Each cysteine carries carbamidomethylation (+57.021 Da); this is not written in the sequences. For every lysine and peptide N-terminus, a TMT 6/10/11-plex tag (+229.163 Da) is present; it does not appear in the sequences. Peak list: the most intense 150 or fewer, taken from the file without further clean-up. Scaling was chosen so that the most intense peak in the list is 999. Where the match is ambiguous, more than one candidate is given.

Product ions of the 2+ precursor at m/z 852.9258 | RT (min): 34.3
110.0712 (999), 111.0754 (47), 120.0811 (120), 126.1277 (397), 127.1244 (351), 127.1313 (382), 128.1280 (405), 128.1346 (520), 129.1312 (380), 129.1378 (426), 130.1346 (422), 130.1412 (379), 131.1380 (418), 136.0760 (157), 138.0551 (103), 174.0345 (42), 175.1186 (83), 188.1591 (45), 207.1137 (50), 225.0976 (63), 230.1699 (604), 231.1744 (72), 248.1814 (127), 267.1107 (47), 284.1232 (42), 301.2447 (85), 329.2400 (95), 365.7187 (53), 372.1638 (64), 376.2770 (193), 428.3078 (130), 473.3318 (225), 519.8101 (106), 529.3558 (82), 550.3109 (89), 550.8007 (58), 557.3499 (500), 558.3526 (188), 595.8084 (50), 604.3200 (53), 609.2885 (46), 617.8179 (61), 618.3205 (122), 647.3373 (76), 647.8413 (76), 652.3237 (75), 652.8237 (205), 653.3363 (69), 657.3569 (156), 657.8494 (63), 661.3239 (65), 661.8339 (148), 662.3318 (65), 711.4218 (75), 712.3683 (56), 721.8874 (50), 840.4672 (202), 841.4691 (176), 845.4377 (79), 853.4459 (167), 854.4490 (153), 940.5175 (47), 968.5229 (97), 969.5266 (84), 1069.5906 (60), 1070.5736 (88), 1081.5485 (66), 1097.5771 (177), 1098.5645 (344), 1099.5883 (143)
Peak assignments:
110.0712 Imm-H
230.1699 intact tag
128.1346 reporter ion
557.3499 b3+
129.1378 reporter ion
130.1346 reporter ion
131.1380 reporter ion
128.1280 reporter ion
126.1277 reporter ion
127.1313 reporter ion
129.1312 reporter ion
130.1412 reporter ion
127.1244 reporter ion
652.8237 b10-NH3++
840.4672 b6+
558.3526 b3+ M+1
1097.5771 b8+
841.4691 b6+ M+1
428.3078 b2+
120.0811 Imm-F
968.5229 b7+
329.2400 b1+
301.2447 a1+
969.5266 b7+ M+1
529.3558 a3+
711.4218 b5+
652.3237 b10-H2O++
231.1744 intact tag M+1
661.3239 b10++
372.1638 int HSF
225.0976 int HS
617.8179 b9++
267.1107 int EH
111.0754 Imm-H M+1
284.1232 int EPG
Peptide candidates: {"VVEPGEQEHSFAF": "99%"}
Modified residues: only the fixed ones
Molecular formula: C75[13C]4H114N17[15N]O24
Matched intensity: 71%
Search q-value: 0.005
Peptide ends: one end was not made by the enzyme
Order not fixed by the main ion series: P4-G5, F11-F13

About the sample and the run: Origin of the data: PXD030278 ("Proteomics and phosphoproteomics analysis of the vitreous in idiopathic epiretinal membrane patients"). Sample source (organism): Homo sapiens. Experimental condition: material: vitreous humor. Peptides were produced with trypsin as the protease. MS/MS on Orbitrap Exploris 480, fragmentation by HCD.